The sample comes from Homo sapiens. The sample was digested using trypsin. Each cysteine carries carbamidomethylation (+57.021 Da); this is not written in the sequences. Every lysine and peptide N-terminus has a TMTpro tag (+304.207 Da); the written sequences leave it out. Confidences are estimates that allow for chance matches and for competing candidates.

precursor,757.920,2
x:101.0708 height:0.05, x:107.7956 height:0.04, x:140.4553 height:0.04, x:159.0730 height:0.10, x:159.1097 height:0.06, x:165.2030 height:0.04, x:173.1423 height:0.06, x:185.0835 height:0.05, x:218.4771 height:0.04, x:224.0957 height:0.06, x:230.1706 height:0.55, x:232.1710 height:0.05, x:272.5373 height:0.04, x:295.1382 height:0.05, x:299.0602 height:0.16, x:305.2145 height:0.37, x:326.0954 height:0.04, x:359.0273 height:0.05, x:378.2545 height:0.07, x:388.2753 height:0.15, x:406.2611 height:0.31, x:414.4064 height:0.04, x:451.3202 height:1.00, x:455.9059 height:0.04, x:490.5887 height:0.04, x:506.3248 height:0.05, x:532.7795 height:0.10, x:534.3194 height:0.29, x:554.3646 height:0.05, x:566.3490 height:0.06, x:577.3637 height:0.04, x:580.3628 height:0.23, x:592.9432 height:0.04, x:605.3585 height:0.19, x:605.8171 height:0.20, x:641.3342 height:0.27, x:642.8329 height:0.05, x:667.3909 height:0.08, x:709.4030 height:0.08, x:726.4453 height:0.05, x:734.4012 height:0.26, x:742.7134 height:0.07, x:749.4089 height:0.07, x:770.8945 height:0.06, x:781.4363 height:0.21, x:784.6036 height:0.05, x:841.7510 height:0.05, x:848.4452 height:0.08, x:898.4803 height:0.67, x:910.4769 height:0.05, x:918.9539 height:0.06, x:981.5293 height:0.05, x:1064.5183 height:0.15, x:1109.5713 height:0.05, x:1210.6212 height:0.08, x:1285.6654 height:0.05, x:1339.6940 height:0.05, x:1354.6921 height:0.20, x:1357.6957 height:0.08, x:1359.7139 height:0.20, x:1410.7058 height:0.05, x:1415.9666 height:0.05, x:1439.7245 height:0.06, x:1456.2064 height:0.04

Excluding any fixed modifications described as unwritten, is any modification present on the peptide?
The answer is yes: deamidation on N7.

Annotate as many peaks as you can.
- 101.0708: imm(Q)
- 305.2145: whole tag
- 406.2611: b1
- 451.3202: y1
- 506.3248: a2
- 534.3194: b2
- 566.3490: y2
- 577.3637: a3
- 605.3585: b3
- 667.3909: y3
- 734.4012: b4
- 749.4089: p-NH3^2
- 781.4363: y4
- 848.4452: b5
- 910.4769: y5
- 981.5293: y6
- 1064.5183: b7
- 1109.5713: y7

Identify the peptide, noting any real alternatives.
TQAENTN(deam)K, 0.99

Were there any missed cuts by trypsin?
There are none.

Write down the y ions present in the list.
y1, y2, y3, y4, y5, y6 and y7.

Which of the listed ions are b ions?
b1, b2, b3, b4, b5 and b7.